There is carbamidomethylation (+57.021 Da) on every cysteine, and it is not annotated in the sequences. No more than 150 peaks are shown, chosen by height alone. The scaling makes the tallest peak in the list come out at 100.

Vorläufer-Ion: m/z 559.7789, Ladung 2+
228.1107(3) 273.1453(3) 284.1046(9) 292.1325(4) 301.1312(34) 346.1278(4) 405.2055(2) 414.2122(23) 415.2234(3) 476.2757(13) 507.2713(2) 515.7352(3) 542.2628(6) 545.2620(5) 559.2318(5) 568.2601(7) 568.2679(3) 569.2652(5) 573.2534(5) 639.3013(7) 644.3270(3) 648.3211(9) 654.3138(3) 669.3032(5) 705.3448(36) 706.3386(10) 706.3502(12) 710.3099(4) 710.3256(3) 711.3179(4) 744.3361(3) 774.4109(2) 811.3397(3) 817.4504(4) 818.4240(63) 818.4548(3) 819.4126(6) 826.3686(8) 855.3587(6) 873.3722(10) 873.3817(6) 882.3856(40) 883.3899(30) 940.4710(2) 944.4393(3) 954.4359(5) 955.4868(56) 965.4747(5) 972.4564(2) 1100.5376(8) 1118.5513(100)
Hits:
- YHLGGN(deam)TEVK	98%
Theoretical neutral mass: 1117.5404 Da | Error: +2.6 ppm | Cleavages seen: 8 of 9 | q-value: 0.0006 | Neutral mass: 1117.543 Da | Stretches of unproven order: G5-N6
Peak identities: p 1118.5513 | y8 818.4240 | y9 955.4868 | y7 705.3448 | b2 301.1312 | b3 414.2122 | y4 476.2757 | y7 M+1 706.3502 | b8 873.3722 | y6 648.3211 | b8-H2O 855.3587 | b9-H2O 954.4359 | internal-N(deam)TE 346.1278 | b7 744.3361 | b9 972.4564

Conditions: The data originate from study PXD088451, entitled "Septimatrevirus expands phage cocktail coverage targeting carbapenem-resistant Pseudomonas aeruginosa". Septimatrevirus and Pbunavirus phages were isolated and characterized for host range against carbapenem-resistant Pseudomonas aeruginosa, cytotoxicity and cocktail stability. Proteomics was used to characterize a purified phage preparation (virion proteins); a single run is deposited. Proteins were proteolysed with trypsin. The data come from timsTOF HT.